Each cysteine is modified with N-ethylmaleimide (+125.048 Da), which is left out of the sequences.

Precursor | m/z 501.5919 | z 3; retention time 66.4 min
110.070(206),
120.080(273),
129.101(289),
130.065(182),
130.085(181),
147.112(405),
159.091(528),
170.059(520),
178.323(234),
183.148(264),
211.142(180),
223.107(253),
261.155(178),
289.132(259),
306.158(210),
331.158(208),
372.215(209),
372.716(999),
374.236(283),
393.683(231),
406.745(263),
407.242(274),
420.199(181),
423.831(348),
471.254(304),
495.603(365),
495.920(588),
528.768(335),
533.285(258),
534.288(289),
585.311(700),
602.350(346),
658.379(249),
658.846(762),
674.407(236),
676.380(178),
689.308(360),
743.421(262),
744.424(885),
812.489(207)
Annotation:
147.112: y1 +K
676.380: y6
471.254: y9 2+ +GAH
528.768: y10 2+ +D
585.311: y11 2+ +L
658.846: y12 2+ +F
129.101: y1-H2O
130.085: y1-NH3
658.379: y6-H2O
306.158: a2
495.920: p-NH3 3+
110.070: immonium H
120.080: immonium F
159.091: immonium W
Best hit: WFLDGAHTVESLK
Match confidence: firm, 99%
Calculated mass: 1501.7565 Da; Mass error: -1.8 ppm; Explained intensity: 39%; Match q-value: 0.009

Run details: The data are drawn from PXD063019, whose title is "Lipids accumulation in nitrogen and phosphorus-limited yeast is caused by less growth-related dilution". The study's record names Yarrowia lipolytica and Rhodotorula toruloides. Experimental condition: strain: IFO0880; material: cells; method: label-free data-dependent acquisition, Orbitrap Fusion Lumos. Proteins were subjected to digestion with trypsin. Fragmentation | HCD.